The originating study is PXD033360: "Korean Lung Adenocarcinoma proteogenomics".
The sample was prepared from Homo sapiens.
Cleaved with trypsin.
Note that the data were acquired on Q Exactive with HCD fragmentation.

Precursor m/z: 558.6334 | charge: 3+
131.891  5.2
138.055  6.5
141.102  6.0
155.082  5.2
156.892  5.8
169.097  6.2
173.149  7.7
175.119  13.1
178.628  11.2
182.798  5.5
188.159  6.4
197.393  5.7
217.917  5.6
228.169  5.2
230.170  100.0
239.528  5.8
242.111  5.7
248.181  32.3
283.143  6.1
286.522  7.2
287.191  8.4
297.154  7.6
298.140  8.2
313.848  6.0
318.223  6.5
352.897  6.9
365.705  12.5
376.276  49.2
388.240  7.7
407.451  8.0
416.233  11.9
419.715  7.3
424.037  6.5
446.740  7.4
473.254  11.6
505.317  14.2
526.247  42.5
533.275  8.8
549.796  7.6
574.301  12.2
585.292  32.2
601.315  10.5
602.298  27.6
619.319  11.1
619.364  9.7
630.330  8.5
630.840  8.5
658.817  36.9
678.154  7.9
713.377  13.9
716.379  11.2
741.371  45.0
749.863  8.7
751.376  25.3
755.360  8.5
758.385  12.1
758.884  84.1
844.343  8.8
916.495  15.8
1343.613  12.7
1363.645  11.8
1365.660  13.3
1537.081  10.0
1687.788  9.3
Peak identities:
* 376.28 = y1
* 505.32 = y2
* 619.36 = y3
* 916.50 = y6
* 601.32 = y8++
* 287.19 = b1
* 416.23 = b2
* 473.25 = b3
* 602.30 = b4
* 585.29 = b9++
* 365.71 = y4-H2O++
* 741.37 = b5-NH3
* 419.72 = b6-NH3++
* 388.24 = a2
* 574.30 = a4
* 298.14 = int. PAQ(deam)
* 230.17 = tag ion
Possible identities:
- (tmt)-GEGERPAQ(deam)NEK(tmt): medium, 80%
- (tmt)-GEGERPAQN(deam)EK(tmt): very low, 15%
Same sequence; the site is what is uncertain.
Precursor neutral mass: 1672.878 Da